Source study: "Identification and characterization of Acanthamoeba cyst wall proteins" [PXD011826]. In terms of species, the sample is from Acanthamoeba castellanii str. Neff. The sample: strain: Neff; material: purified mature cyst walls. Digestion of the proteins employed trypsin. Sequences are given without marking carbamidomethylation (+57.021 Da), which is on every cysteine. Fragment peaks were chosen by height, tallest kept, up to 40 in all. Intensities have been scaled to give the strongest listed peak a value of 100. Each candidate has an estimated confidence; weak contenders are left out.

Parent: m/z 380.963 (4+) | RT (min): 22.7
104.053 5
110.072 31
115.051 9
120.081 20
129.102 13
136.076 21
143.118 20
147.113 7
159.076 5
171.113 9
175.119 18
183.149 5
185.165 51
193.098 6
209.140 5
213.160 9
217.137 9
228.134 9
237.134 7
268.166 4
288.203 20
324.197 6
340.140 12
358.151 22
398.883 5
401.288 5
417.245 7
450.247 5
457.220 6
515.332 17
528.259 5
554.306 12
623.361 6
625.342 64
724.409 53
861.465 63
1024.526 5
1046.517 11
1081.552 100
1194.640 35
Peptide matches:
* GGIVIGYHVAHELR [99%]
Modified residues: none
Molecular formula: C69H109N21O18
Theoretical neutral mass: 1519.8259 Da
Share of listed intensity explained: 81%
Bond coverage: 12 of 13
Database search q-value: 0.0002
Source protein: Phosphoribosyltransferase domain-containing protein (ACA1_183300, L8HAD1)
Residues: 41-54
Species: Acanthamoeba castellanii
Precursor neutral mass: 1519.823 Da
Order not shown by the fragments: none
Peak annotations:
m/z 110.07: H immonium
m/z 115.05: b2
m/z 136.08: Y immonium
m/z 143.12: int. GI-CO
m/z 171.11: int. GI
m/z 175.12: y1
m/z 185.17: int. IV-CO
m/z 209.14: int. HV-CO
m/z 213.16: int. IV
m/z 228.13: b3
m/z 237.13: int. HV
m/z 288.20: y2
m/z 358.15: int. GYH
m/z 398.88: y10+++
m/z 417.25: y3
m/z 457.22: int. GYHV
m/z 554.31: y4
m/z 625.34: y5
m/z 724.41: y6
m/z 861.47: y7
m/z 1024.53: y8
m/z 1081.55: y9
m/z 1194.64: y10